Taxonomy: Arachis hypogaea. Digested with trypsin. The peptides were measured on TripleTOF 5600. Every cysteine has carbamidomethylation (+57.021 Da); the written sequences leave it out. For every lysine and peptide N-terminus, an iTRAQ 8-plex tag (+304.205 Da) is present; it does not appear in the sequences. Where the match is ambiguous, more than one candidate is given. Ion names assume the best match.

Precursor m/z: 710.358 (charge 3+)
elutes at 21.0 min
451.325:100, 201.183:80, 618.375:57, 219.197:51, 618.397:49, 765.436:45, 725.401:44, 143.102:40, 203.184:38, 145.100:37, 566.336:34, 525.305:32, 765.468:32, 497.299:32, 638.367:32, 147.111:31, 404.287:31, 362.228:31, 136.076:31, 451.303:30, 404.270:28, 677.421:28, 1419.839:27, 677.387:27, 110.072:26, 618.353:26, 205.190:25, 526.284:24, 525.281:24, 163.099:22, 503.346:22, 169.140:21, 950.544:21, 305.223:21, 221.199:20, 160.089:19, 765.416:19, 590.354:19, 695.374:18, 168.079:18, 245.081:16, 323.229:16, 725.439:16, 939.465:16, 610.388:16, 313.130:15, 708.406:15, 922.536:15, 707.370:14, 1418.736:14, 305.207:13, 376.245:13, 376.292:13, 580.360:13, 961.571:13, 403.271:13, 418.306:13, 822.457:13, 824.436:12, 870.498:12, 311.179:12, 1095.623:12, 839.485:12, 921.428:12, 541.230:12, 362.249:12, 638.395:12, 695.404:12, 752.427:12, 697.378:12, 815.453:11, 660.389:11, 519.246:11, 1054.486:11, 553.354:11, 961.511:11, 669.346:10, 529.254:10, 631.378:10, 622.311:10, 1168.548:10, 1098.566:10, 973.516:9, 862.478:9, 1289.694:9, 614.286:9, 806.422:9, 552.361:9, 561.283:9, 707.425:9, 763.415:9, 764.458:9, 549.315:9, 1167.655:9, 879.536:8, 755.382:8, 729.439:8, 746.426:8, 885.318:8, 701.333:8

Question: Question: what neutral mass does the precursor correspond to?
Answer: From (m/z − 1.00728) × 3 we get 2128.052 Da.

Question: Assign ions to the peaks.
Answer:
451.325  y1 +K
566.336  y2 +D
824.436  y4 +EE
939.465  y5 +D
1054.486  y6 +D
1168.548  y7 +N
404.287  b1 +V
503.346  b2 +V
618.375  b3 +D
765.436  b4 +F
961.571  b6 +PV
549.315  y2-NH3
677.387  y3-H2O
806.422  y4-H2O
376.292  a1
541.230  int. PVNDD

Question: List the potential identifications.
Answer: VVDFPVNDDEEDK
Estimated confidence: 99%

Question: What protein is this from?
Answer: Protein KAKU4 (Ahy_B08g089639, A0A444XYE4), residues 158 to 170.

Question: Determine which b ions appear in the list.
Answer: b1, b2, b3, b4 and b6.

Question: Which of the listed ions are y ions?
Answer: y1, y2, y4, y5, y6 and y7.